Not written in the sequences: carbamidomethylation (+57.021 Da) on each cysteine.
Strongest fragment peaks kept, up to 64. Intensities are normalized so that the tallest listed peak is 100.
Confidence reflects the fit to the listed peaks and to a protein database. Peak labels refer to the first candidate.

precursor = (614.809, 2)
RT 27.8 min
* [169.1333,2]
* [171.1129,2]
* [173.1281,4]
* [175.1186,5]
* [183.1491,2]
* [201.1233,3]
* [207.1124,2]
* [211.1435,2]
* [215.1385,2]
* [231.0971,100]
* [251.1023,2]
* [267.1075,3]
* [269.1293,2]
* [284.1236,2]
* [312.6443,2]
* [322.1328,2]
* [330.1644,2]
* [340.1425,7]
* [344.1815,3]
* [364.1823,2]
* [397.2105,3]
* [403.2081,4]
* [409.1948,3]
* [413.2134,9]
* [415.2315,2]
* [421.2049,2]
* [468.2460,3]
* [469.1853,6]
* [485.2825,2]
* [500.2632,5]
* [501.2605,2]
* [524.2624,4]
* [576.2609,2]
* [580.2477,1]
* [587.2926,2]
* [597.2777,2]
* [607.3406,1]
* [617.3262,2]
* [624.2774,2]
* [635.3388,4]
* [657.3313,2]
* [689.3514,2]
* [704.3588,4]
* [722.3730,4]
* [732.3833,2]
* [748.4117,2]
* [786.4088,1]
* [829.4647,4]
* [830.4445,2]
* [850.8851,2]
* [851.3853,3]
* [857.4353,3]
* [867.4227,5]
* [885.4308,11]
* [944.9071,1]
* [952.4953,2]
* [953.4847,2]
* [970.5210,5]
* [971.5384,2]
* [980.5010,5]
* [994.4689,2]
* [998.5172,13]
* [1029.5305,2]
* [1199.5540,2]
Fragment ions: 231.0971 -> y2 +PD | 344.1815 -> y3 +L | 421.2049 -> b3 +KYE | 635.3388 -> b5 +TL | 722.3730 -> b6 +S | 885.4308 -> b7 +Y | 998.5172 -> b8 +L | 576.2609 -> y5-H2O | 689.3514 -> y6-H2O | 617.3262 -> b5-H2O | 704.3588 -> b6-H2O | 867.4227 -> b7-H2O | 980.5010 -> b8-H2O | 607.3406 -> a5 | 857.4353 -> a7 | 970.5210 -> a8 | 173.1281 -> internal LS-CO | 183.1491 -> internal LP-CO | 201.1233 -> internal LS | 211.1435 -> internal LP | 215.1385 -> internal TL | 251.1023 -> internal SY
Proposed sequence: KYETLSYLPD 0.99
Mods: none
Calculated mass: 1227.6023 Da
Intensity explained: 62%
Backbone bonds with an ion: 5 of 9
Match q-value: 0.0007
Neutral mass: 1227.603 Da

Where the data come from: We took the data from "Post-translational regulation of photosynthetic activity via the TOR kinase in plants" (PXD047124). The sample analysed here came from Nicotiana benthamiana. Conditions of this sample: material: leaf; treatment: AZD-8055 (TOR inhibitor); dose: 10 µM. The digest was prepared with trypsin. Acquisition details: instrument Q Exactive, fragmentation HCD.